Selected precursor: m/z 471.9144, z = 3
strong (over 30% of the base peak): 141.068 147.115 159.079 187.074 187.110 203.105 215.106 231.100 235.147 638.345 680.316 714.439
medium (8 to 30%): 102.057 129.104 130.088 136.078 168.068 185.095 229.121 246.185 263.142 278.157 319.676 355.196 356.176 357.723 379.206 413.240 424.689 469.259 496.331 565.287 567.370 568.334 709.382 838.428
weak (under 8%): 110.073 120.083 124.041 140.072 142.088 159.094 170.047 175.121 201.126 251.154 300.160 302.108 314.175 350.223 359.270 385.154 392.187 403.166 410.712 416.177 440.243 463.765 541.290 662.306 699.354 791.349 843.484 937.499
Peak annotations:
175.121 y1 +R
440.243 y4 +GHA
541.290 y5 +T
638.345 y6 +P
319.676 y6++
709.382 y7 +A
355.196 y7++
838.428 y8 +E
937.499 y9 +V
215.106 b2 +DV
314.175 b3 +V
410.712 y8-H2O++
187.110 a2
300.160 int. VEA
392.187 int. YVE
102.057 imm E
110.073 imm H
136.078 imm Y
ID: DVVYVEAPTGHAR (99%)
Modified residues: none
Chemical formula: C62H96N18O20
Calculated monoisotopic mass: 1412.7048 Da
Cleavages seen: 9 of 12
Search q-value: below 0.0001
Source protein: Isoleucine--tRNA ligase (ileS, A0AB35FYW9)
Protein's organism: Leuconostoc gelidum
Measured neutral mass: 1412.721 Da
Residues whose order the peaks leave open: D1-V2, G10-A12

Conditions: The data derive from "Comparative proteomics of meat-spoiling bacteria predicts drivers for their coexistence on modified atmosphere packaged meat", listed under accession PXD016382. Sample details: material: bacterial cells; medium: meat simulation medium; time: exponential growth phase. Digestion protease: trypsin. Instrument and fragmentation method: Q Exactive HF-X, HCD.